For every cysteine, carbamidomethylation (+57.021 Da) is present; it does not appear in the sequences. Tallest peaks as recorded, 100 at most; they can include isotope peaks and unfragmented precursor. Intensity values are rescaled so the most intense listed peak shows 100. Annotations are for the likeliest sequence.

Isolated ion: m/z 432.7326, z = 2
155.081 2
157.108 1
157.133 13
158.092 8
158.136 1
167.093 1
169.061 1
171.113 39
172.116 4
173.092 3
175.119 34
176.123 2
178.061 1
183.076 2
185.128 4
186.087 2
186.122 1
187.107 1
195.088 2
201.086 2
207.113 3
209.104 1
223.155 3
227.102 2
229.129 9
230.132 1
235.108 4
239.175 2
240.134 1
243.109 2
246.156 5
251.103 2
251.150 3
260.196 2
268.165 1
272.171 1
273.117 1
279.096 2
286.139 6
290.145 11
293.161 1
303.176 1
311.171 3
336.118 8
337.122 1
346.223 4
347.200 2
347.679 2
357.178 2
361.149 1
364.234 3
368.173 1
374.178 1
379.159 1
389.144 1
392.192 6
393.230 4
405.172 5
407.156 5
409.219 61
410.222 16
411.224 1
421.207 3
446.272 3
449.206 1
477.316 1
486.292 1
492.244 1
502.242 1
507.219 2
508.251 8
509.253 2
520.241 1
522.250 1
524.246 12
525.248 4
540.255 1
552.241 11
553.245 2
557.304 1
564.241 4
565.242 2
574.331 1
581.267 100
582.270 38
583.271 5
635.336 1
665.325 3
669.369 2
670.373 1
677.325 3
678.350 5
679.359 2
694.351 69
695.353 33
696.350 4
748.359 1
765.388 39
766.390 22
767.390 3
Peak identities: 175.12 [y1], 246.16 [y2], 409.22 [y3], 524.25 [y4], 581.27 [y5], 694.35 [y6], 347.68 [y6²⁺], 765.39 [y7], 171.11 [b2], 157.11 [y1-H2O], 158.09 [y1-NH3], 229.13 [y2-NH3], 392.19 [y3-NH3], 507.22 [y4-NH3], 564.24 [y5-NH3], 677.33 [y6-NH3], 748.36 [y7-NH3], 157.13 [int AI-CO], 185.13 [int AI], 207.11 [int YA-CO], 235.11 [int YA], 251.10 [int DY-CO], 279.10 [int DY], 286.14 [int IGD], 336.12 [int GDY], 357.18 [int AIGD], 407.16 [int GDYA], 449.21 [int IGDY], 158.14 [int AI-CO+i], 172.12 [b2+i], 176.12 [y1+i], 230.13 [y2-NH3+i], 337.12 [int GDY+i], 410.22 [y3+i], 411.22 [y3+2i], 525.25 [y4+i], 565.24 [y5-NH3+i], 582.27 [y5+i], 583.27 [y5+2i], 695.35 [y6+i], 696.35 [y6+2i], 766.39 [y7+i], 767.39 [y7+2i]
What it could be: {"VAIGDYAR": 0.99}
Modifications: none
Calculated monoisotopic mass: 863.4501 Da
Error: +0.6 ppm
Protein match: Carbon monoxide dehydrogenase, large subunit (coxL-1, Q5LT95)
Species: Ruegeria pomeroyi
Observed mass: 863.451 Da
Order taken from the database: none

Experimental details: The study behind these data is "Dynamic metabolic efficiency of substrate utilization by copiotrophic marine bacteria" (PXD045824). Species listed for the study: Alteromonas macleodii and Ruegeria pomeroyi DSS-3. Sample details: strain: DSS-3; material: cells; medium: glucose + acetate. The peptides result from digestion with trypsin. Instrument | Orbitrap Fusion.